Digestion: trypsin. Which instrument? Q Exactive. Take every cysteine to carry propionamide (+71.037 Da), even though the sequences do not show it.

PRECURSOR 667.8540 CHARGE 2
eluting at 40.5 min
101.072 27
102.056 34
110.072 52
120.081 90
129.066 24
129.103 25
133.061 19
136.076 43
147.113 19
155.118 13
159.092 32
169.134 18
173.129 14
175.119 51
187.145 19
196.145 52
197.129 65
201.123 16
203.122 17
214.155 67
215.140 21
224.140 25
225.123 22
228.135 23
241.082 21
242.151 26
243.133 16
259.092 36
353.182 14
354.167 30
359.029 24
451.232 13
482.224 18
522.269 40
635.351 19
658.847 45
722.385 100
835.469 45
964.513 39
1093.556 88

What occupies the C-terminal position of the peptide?
Arginine, written R.

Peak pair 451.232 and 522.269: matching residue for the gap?
Gap 71.037: alanine (A), residue mass 71.037.

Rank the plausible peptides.
QIEEISIAFER
Reliability: firm

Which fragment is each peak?
y1 at 175.119, y3 at 451.232, y4 at 522.269, y5 at 635.351, y6 at 722.385, y7 at 835.469, y8 at 964.513, y9 at 1093.556, b2 at 242.151, b2-H2O at 224.140, b2-NH3 at 225.123, b3-H2O at 353.182, b3-NH3 at 354.167, b4-H2O at 482.224, a1 at 101.072, a2 at 214.155, precursor-H2O^2+ at 658.847, internal IS-CO at 173.129, internal IS at 201.123, internal IE-CO at 215.140, internal EE-H2O at 241.082, internal IE at 243.133, internal EE at 259.092, immonium E at 102.056, immonium F at 120.081

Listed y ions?
y1, y3, y4, y5, y6, y7, y8 and y9.

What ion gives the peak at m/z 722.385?
The identity of the m/z 722.385 peak is y6: the last 6 residues (SIAFER), charge 1+.

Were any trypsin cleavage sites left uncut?
The peptide contains none.

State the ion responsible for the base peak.
m/z 722.385 is y6: the last 6 residues (SIAFER), charge 1+.